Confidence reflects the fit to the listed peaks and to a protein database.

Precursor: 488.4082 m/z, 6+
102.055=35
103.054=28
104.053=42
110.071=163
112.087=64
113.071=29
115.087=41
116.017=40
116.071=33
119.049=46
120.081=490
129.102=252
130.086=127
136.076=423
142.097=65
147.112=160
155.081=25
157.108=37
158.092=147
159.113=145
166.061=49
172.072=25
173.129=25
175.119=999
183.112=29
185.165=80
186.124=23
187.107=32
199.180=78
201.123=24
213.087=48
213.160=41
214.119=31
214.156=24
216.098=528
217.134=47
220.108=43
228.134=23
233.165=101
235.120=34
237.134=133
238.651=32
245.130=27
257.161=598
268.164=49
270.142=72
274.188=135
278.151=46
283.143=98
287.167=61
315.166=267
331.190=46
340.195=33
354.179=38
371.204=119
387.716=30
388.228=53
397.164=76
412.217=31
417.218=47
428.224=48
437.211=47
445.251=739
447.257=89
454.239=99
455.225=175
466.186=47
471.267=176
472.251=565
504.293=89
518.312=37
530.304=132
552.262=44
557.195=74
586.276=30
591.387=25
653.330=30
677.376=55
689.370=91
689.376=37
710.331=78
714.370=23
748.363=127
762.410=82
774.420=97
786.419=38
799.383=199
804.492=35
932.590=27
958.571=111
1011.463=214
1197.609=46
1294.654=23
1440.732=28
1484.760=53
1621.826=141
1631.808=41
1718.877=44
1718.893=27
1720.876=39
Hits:
1) VHC[Carbamidomethyl]C[Carbamidomethyl]LYFINPHGHGLRPVDVEFMK (confidence 0.90)
Modified residues: carbamidomethylation on C3 and carbamidomethylation on C4
Formula: C132H197N37O33S3
Precursor error: +0.6 ppm
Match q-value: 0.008
Protein's organism: Nematostella vectensis
Order not shown by the fragments: V1-H2, L5-N9, H13-D19, V20-F22
Peak labels:
102.055	imm E
104.053	imm M
110.071	imm H
112.087	imm R-NH3
120.081	imm F
129.102	y1-H2O
130.086	y1-NH3
136.076	imm Y
147.112	y1
237.134	b2
278.151	y2
397.164	b3
557.195	b4
653.330	y5
714.370	y12^2
1484.760	y13
1621.826	y14
1718.877	y15

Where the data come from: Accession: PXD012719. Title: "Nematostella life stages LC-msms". Source species: Nematostella vectensis. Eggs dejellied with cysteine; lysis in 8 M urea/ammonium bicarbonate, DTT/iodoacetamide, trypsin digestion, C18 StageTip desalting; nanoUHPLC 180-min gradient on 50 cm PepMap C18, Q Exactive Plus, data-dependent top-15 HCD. Protease: trypsin. Fragment m/z values are singly charged equivalents where a charge could be assigned, and as recorded otherwise.